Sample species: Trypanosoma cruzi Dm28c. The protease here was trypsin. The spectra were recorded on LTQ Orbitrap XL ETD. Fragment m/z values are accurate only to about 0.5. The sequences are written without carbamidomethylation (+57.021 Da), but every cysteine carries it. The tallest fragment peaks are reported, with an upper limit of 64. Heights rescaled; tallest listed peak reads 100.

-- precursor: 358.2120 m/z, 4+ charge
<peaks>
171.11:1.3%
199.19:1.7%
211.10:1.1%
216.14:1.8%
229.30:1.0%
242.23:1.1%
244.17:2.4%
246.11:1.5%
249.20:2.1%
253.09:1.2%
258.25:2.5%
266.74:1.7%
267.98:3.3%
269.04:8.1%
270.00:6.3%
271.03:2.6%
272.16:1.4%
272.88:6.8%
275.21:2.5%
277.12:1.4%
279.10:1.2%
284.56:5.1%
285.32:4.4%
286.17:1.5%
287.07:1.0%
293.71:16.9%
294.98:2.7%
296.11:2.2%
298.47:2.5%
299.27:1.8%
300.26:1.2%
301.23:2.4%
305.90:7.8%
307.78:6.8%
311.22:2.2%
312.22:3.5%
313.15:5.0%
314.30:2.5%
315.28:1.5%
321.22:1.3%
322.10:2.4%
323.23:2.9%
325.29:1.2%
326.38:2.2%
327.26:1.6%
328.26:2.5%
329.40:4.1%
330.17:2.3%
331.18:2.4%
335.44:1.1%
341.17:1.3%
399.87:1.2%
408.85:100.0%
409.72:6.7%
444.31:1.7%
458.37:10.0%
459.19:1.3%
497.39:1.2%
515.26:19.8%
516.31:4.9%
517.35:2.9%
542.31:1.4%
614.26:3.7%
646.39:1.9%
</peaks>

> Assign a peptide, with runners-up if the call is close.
{"SKLDAVVAEIEKK": "99%"}

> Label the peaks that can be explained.
y2	275.21
a3	301.23
b6(2+)	307.78
b3-H2O	311.22
b3-NH3	312.22
y7(2+)	408.85
y8(2+)	458.37
b5	515.26
b5 isotope	516.31
b6	614.26

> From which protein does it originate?
Short-chain dehydrogenase (TCDM_14510, V5B6S6), residues 80 to 92.